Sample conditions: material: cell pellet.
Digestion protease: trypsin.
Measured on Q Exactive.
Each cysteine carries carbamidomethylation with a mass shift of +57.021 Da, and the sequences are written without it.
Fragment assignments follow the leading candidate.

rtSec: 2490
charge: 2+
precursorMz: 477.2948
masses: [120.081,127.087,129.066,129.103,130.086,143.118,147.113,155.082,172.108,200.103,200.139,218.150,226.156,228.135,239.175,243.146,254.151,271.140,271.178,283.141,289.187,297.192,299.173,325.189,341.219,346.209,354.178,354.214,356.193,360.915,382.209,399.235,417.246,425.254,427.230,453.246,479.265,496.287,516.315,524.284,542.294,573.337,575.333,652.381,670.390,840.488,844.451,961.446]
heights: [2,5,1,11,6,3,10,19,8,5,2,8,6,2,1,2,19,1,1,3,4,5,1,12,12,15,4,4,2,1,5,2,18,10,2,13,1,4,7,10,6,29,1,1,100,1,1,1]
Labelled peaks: [(147.113, "y1 +K"), (218.150, "y2 +A"), (289.187, "y3 +A"), (346.209, "y4 +G"), (417.246, "y5 +A"), (516.315, "y6 +V"), (573.337, "y7 +G"), (670.390, "y8 +P"), (840.488, "y10 +GI"), (129.103, "y1-H2O"), (130.086, "y1-NH3"), (200.139, "y2-H2O"), (271.178, "y3-H2O"), (143.118, "a2"), (127.087, "internal PG-CO"), (129.066, "internal AG"), (155.082, "internal PG"), (200.103, "internal AGA"), (228.135, "internal GVA"), (254.151, "internal PGV"), (271.140, "internal AGAA"), (299.173, "internal VAGA"), (325.189, "internal GIPG"), (382.209, "internal PGVAG"), (453.246, "internal PGVAGA")]
Candidate: LGIPGVAGAAK [0.99]
Modified residues: none | Calculated monoisotopic mass: 952.5706 Da | Precursor error: +4.7 ppm | Share of listed intensity explained: 77% | Bonds covered: 9 of 10 | Source protein: Lipoprotein (HMPREF9195_00857, A0AA87NMN1) | Position in protein: 114-124 | Precursor neutral mass: 952.575 Da